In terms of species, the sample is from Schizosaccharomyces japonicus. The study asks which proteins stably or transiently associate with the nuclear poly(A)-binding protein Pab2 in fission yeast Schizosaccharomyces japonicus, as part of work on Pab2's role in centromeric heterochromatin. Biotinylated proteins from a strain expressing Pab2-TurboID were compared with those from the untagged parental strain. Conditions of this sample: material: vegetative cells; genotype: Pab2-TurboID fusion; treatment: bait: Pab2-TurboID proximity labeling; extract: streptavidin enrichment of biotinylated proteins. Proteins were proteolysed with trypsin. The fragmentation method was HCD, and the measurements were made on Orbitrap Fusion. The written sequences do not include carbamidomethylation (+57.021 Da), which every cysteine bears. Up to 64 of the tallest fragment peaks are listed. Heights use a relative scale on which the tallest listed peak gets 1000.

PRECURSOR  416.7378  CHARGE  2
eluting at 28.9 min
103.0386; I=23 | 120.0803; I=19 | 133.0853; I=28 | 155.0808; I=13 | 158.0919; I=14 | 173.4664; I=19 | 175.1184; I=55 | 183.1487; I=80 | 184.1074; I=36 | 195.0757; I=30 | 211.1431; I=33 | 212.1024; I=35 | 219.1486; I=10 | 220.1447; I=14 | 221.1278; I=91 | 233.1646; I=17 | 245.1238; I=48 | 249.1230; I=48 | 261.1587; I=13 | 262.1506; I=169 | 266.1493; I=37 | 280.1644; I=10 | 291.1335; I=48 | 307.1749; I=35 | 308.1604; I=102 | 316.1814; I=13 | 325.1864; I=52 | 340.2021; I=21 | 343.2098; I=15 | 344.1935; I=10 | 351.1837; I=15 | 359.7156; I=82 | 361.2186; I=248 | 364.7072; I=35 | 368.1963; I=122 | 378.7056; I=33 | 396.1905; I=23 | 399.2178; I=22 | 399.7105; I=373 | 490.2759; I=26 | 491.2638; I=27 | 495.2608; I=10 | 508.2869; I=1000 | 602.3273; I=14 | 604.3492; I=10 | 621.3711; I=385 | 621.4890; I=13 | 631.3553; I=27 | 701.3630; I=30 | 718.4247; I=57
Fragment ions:
- y1 +R, 175.1184
- y2 +S, 262.1506
- y3 +V, 361.2186
- y4 +F, 508.2869
- y5 +L, 621.3711
- y6 +P, 718.4247
- y6^2, 359.7156
- b2 +NP, 212.1024
- b3 +L, 325.1864
- y1-NH3, 158.0919
- y2-NH3, 245.1238
- y3-H2O, 343.2098
- y3-NH3, 344.1935
- y4-H2O, 490.2759
- y4-NH3, 491.2638
- y5-NH3, 604.3492
- b2-NH3, 195.0757
- b3-H2O, 307.1749
- b3-NH3, 308.1604
- a2, 184.1074
- int PL-CO, 183.1487
- int PL, 211.1431
- int LF-CO, 233.1646
- int LF, 261.1587
- immonium F, 120.0803
Proposed peptide: NPLFVSR
Assignment confidence: secure, 99%
Other contenders: none
Calculated monoisotopic mass: 831.4603 Da
Error: +0.9 ppm
Matched intensity: 70%
Cleavages seen: 6 of 6
Protein match: 60S ribosomal protein L8 (rpl8, B6JVX1)
Observed mass: 831.461 Da